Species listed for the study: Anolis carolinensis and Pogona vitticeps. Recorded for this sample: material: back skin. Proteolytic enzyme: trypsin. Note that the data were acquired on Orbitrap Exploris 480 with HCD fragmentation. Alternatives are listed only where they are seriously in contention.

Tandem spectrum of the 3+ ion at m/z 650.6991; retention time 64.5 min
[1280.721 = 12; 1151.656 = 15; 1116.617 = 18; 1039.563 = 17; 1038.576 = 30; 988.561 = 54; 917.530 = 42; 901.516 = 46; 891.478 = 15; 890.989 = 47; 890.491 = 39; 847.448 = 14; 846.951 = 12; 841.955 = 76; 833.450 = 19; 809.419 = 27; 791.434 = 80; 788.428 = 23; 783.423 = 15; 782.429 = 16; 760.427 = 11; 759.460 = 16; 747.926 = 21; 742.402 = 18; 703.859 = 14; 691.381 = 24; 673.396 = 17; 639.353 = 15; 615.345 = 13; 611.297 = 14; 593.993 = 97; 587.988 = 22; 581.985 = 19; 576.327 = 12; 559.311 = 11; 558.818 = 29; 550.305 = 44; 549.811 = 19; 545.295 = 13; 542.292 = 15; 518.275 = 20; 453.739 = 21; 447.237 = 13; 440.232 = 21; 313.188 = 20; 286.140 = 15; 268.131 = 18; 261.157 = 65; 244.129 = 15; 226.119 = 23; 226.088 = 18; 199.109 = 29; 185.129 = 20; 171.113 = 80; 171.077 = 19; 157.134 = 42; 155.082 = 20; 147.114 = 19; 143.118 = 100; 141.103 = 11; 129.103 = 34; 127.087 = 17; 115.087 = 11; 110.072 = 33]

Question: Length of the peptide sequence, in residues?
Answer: The peptide has 18 residues.

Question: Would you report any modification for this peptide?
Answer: None.

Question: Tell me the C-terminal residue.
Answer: Lysine [K].

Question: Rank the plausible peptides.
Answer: GLPTSLTELHLDGNKINK - 99%

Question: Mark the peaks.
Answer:
immonium H	110.072
y1-H2O	129.103
a2	143.118
y1	147.114
b2	171.113
int(PT)	199.109
y2-NH3	244.129
y2	261.157
int(PTS-H2O)	268.131
int(PTS)	286.140
y10²⁺	576.327
y16³⁺	593.993
b12²⁺	639.353
y6	673.396
y12²⁺	691.381
y13²⁺	747.926
y14-H2O²⁺	782.429
y7	788.428
y14²⁺	791.434
y15-NH3²⁺	833.450
y15²⁺	841.955
y16²⁺	890.491
y16²⁺ iso1	890.989
y8	901.516
y9	1038.576
y10	1151.656
y11	1280.721